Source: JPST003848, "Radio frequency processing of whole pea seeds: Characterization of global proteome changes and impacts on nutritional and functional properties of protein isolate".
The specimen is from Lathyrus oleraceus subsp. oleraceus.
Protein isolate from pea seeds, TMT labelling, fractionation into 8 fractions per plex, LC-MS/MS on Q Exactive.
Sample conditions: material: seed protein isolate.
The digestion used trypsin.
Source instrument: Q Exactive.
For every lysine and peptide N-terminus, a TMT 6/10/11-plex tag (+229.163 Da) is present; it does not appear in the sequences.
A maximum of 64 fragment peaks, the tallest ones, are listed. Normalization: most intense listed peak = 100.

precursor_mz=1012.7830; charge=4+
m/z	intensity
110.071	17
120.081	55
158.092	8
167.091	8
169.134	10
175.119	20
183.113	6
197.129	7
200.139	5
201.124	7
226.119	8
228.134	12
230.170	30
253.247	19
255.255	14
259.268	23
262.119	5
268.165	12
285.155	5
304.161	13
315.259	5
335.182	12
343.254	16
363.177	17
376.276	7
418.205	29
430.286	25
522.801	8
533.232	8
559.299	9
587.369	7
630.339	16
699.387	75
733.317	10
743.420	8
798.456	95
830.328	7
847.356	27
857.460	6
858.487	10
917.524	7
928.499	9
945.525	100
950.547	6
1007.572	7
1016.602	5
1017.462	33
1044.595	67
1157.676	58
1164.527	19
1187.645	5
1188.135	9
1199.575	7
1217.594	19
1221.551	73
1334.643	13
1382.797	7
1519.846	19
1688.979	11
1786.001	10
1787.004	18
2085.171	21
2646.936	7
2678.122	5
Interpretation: LSPGDVFVIPAGHPVAINASSDLNLIGFGINAEN(+0.98)NER, 90% or LSPGDVFVIPAGHPVAINASSDLNLIGFGINAENN(+0.98)ER, 10%
The doubt is over which residue is modified.
Matched intensity: 82%; Cleavages seen: 25 of 36; Stretches of unproven order: P3-D5, P10-G12, P14-V15, S20-D22, L23-L25, G29-I30, A32-E33
Peak assignments under the best match: 945.525 -> b(7); 798.456 -> b(6); 699.387 -> b(5); 1221.551 -> y(11); 1044.595 -> b(8); 1157.676 -> b(9); 120.081 -> Imm-F; 1017.462 -> y(9); 230.170 -> cleaved tag; 418.205 -> y(3); 847.356 -> y(7); 430.286 -> b(2); 2085.171 -> b(19); 175.119 -> y(1); 1164.527 -> y(10); 1519.846 -> b(13); 1787.004 -> b(16); 363.177 -> internal PAGH; 110.071 -> Imm-H; 343.254 -> b(1); 304.161 -> y(2); 1334.643 -> y(12); 228.134 -> internal IN; 268.165 -> internal PVA; 858.487 -> b(15) 2+; 733.317 -> y(6); 169.134 -> internal PV-CO; 559.299 -> internal PAGHPV; 533.232 -> y(4); 158.092 -> y(1)-NH3; 226.119 -> internal PAG; 1007.572 -> b(18) 2+; 917.524 -> a(7); 197.129 -> internal PV; 830.328 -> y(7)-NH3; 1382.797 -> b(12); 950.547 -> b(17) 2+; 262.119 -> internal GFG; 200.139 -> internal IN-CO; 315.259 -> a(1); 1187.645 -> b(22) 2+; 285.155 -> internal GIN; 1016.602 -> a(8)